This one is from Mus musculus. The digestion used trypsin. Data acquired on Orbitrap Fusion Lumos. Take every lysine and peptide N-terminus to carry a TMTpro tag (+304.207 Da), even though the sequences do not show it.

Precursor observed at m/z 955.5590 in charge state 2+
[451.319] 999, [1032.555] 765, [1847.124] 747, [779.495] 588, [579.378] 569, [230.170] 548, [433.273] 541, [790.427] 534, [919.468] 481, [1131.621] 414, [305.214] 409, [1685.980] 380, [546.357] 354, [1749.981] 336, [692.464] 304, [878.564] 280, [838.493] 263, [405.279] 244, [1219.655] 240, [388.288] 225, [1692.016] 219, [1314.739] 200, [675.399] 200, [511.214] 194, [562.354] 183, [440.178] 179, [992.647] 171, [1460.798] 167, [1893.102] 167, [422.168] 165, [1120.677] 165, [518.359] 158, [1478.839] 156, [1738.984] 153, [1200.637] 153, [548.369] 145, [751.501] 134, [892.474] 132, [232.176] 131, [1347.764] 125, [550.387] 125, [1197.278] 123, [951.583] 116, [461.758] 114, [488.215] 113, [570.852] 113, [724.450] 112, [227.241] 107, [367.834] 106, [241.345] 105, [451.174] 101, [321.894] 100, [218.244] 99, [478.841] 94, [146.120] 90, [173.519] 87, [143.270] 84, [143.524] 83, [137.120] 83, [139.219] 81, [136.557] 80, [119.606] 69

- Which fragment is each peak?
  m/z 451.32: y1
m/z 579.38: y2
m/z 692.46: y3
m/z 779.50: y4
m/z 878.56: y5
m/z 433.27: b1
m/z 546.36: b2
m/z 675.40: b3
m/z 790.43: b4
m/z 919.47: b5
m/z 1032.56: b6
m/z 1131.62: b7
m/z 562.35: y2-17
m/z 1200.64: b8-18
m/z 405.28: a1
m/z 518.36: a2
m/z 305.21: intact tag

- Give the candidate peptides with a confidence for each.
  QLEDELVSLQK
Certainty: firm

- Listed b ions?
  b1, b2, b3, b4, b5, b6 and b7.

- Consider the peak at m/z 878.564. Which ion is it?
  That peak, m/z 878.564, is y5: the last 5 residues (VSLQK), charge 1+.